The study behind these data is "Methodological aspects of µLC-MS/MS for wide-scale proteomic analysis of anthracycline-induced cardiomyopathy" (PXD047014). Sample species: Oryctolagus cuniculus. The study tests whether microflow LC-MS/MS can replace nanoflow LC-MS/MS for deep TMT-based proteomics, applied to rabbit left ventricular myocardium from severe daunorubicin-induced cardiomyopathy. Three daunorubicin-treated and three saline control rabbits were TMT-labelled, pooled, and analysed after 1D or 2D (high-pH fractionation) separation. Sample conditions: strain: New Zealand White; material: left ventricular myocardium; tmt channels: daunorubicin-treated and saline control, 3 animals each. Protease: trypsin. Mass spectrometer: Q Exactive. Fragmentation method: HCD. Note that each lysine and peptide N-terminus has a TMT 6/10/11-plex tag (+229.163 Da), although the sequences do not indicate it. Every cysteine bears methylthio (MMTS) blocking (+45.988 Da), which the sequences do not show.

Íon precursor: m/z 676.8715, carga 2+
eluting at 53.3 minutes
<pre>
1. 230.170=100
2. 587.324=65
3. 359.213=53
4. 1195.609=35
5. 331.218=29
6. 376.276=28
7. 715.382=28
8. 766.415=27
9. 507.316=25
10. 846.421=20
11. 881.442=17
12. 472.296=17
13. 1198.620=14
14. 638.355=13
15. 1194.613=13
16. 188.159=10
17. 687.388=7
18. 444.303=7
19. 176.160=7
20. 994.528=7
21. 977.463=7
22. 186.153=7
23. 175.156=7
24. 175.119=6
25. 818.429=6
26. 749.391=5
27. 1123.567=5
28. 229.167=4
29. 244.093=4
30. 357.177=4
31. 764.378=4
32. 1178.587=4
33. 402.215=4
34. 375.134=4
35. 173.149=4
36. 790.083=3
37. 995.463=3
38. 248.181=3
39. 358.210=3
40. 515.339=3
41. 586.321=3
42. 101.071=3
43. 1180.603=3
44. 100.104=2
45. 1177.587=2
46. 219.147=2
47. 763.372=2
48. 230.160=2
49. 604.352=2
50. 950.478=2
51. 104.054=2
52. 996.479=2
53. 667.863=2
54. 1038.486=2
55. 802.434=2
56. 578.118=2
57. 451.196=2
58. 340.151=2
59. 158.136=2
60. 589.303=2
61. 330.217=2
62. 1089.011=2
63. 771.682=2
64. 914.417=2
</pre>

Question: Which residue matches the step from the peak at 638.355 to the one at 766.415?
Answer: Measured gap 128.060 versus residue mass 128.059: a match to glutamine (Q).

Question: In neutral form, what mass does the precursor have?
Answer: 1351.728 Da, which is the difference m/z − 1.00728 multiplied by 2.

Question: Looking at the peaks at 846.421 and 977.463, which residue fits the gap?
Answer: The observed gap, 131.042, agrees with the residue mass of methionine (M), 131.040.

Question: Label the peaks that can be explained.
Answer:
- Imm-Q, 101.07
- Imm-M, 104.05
- tag ion, 230.17
- DQ internal, 244.09
- a1, 331.22
- IDQ internal, 357.18
- b1, 359.21
- DQM internal, 375.13
- y1, 376.28
- a2, 444.30
- b2, 472.30
- y2, 507.32
- b3, 587.32
- y3, 638.36
- precursor-H2O²⁺, 667.86
- a4, 687.39
- b4, 715.38
- y4-NH3, 749.39
- y4, 766.42
- a5, 818.43
- b5, 846.42
- y5, 881.44
- b6, 977.46
- y6, 994.53

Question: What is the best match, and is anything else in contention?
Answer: EIDQMMK (0.99)

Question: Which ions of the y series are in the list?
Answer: y1, y2, y3, y4, y5 and y6.

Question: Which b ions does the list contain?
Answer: b1, b2, b3, b4, b5 and b6.

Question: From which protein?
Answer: Laminin subunit alpha-2 (LAMA2, G1SX80), residues 1724 to 1730.

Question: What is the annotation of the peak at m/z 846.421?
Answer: The signal at m/z 846.421 corresponds to b5, namely the first 5 residues (EIDQM), charge 1+.